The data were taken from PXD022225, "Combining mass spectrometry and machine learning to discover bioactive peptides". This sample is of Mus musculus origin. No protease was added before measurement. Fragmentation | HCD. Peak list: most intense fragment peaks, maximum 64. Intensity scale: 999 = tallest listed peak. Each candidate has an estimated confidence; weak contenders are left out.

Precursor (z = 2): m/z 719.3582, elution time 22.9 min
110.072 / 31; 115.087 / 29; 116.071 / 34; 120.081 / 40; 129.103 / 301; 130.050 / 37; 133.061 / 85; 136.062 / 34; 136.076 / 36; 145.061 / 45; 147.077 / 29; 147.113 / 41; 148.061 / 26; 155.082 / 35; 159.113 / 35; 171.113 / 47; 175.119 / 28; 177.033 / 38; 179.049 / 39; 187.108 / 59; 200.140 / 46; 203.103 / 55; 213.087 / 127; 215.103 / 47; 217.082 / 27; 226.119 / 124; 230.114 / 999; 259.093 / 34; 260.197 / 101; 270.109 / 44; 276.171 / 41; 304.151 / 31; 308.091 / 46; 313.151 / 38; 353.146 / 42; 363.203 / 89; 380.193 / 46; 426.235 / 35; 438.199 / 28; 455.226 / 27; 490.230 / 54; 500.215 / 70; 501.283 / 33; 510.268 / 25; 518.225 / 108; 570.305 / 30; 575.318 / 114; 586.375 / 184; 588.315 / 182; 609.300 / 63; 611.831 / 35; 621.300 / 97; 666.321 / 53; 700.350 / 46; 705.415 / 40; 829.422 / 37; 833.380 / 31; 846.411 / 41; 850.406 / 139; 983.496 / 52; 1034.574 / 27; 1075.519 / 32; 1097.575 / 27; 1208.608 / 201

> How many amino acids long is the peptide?
A total of 15 residues.

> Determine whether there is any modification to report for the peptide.
No.

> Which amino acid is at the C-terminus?
Asparagine (N)

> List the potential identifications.
KFSPGAPSGPGPQPN
Confidence: high, 99%
Other contenders: none found

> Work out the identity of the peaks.
y1 +N = 133.061 | y2 +P = 230.114 | y4 +PQ = 455.226 | y6 +PG = 609.300 | y7 +G = 666.321 | y9 +PS = 850.406 | y12 +PGA = 1075.519 | b2 +KF = 276.171 | b3 +S = 363.203 | b6 +PGA = 588.315 | b9 +PSG = 829.422 | b11 +PG = 983.496 | b13 +PQ = 1208.608 | y2-NH3 = 213.087 | y4-NH3 = 438.199 | y9-NH3 = 833.380 | b6-H2O = 570.305 | SG internal = 145.061 | PG internal = 155.082 | PQ internal = 226.119 | SPGA internal = 313.151 | PGPQ internal = 380.193 | immonium F = 120.081

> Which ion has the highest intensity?
You are looking at y2 at m/z 230.114, which corresponds to the last 2 residues (PN), charge 1+.

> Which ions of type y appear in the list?
y1, y2, y4, y6, y7, y9 and y12.

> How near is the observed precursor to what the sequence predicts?
The calculated m/z equals 719.3597; accordingly, the error equals -2.1 ppm.